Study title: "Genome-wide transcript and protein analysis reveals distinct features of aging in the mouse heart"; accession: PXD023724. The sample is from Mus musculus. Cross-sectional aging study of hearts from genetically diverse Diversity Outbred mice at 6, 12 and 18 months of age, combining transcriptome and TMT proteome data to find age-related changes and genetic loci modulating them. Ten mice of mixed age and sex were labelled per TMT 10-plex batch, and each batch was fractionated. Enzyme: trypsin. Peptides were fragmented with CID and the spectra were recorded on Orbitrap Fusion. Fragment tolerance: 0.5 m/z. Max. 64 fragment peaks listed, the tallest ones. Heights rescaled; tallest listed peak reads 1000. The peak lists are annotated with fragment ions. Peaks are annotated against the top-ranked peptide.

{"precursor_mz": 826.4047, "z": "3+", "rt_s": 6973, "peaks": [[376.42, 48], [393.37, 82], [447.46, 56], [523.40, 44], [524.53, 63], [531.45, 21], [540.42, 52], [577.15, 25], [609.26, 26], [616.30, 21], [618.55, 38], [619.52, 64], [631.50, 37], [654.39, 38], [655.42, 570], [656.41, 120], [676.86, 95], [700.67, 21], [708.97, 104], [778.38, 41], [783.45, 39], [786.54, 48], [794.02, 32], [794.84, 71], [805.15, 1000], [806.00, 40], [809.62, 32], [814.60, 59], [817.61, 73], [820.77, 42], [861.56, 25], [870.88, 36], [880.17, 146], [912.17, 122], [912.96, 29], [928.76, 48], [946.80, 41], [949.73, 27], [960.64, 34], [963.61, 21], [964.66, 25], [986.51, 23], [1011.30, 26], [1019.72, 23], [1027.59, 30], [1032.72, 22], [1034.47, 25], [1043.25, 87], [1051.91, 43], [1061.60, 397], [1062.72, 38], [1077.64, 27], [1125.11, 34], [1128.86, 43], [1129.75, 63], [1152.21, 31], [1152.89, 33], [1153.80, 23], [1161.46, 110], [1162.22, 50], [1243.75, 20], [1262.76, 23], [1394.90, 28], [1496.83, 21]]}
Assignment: not identified